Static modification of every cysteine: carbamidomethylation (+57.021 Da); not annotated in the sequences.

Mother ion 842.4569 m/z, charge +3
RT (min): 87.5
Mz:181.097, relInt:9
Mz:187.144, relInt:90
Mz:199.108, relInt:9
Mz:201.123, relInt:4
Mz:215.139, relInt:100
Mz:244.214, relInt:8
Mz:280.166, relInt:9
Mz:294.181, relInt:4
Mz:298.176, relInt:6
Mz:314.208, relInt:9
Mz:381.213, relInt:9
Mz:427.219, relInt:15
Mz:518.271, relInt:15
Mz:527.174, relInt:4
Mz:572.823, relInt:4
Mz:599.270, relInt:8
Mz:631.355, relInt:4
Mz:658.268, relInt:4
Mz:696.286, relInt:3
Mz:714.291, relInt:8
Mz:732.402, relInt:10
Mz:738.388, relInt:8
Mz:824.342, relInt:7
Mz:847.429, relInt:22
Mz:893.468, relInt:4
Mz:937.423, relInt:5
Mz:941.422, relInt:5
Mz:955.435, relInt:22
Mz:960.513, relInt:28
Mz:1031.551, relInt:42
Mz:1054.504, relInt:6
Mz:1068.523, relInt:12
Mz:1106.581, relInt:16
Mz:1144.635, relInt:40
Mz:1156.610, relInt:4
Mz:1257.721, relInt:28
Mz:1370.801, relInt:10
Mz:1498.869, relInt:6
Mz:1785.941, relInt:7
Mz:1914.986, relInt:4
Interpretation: TIVPTVEGDDQIILALDTLHSFK - firm
Theoretical neutral mass: 2524.3425 Da
Share of listed intensity explained: 84%
Backbone bonds with an ion: 16 of 22
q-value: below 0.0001
From protein: Serine/threonine-protein kinase TOR (EHI_169320, C4M249)
Protein positions: 483-505
Species: Entamoeba histolytica
Precursor neutral mass: 2524.349 Da
Stretches of unproven order: T1-I2, P4-V6, G8-D10, F22-K23
Ions assigned:
- 181.097: internal-PT-H2O
- 187.144: a2
- 199.108: internal-PT
- 201.123: internal-TV
- 215.139: b2
- 280.166: internal-VPT-H2O
- 294.181: y2
- 298.176: internal-VPT
- 314.208: b3
- 381.213: y3
- 427.219: internal-PTVE
- 518.271: y4
- 572.823: y10^2
- 599.270: internal-PTVEGD
- 631.355: y5
- 732.402: y6
- 847.429: y7
- 893.468: y16^2
- 960.513: y8
- 1031.551: y9
- 1106.581: y20^2
- 1144.635: y10
- 1257.721: y11
- 1370.801: y12
- 1498.869: y13
- 1785.941: y16
- 1914.986: y17

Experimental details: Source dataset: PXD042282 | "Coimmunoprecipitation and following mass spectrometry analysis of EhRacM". Origin (species): Entamoeba histolytica HM-1:IMSS. Conditions of this sample: strain: HM-1:IMSS; material: trophozoites; genotype: HA-EhRacM overexpression; treatment: DSP crosslinking; medium: BIS medium; extract: anti-HA co-immunoprecipitation eluate. Protein cleavage by trypsin. Spectra from Orbitrap Fusion Lumos.